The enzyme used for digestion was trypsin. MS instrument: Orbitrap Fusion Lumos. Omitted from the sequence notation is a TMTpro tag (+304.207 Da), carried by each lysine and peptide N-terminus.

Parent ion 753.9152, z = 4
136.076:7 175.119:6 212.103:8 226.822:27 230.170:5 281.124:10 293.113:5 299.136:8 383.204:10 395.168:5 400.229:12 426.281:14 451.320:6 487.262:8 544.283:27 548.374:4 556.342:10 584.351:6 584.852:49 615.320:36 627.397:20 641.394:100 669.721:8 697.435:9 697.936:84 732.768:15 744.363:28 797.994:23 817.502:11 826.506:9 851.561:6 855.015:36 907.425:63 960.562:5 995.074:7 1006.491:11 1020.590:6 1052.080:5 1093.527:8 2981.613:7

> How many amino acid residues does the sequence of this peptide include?
Number of residues: 23.

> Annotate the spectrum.
y1 +R 175.119
y3 +PQ 400.229
y4 +S 487.262
y5 +G 544.283
y6 +A 615.320
y7 +E 744.363
y8 +Y 907.425
y9 +V 1006.491
y10 +S 1093.527
b2 +KN 851.561
b2²⁺ 426.281
b4²⁺ +PY 556.342
b5²⁺ +G 584.852
b6²⁺ +I 641.394
b7²⁺ +I 697.936
b9²⁺ +LS 797.994
b10²⁺ +G 826.506
b11²⁺ +G 855.015
b13²⁺ +PN 960.562
y3-NH3 383.204
b10-H2O²⁺ 817.502
b14-H2O²⁺ 995.074
internal NP 212.103
internal PNS-H2O 281.124
internal YE 293.113
internal PNS 299.136
immonium Y 136.076

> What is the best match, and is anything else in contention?
KNPYGIILSGGPNSVYEAGSPQR (confidence 99%)

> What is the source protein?
GMP synthase [glutamine-hydrolyzing] (guaA, Q6MLD2), residues 43 to 65.

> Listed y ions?
y1, y3, y4, y5, y6, y7, y8, y9 and y10.

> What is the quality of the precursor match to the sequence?
theoretical_mz=753.9154; error=-0.3 ppm.

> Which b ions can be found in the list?
b2, b4, b5, b6, b7, b9, b10, b11 and b13.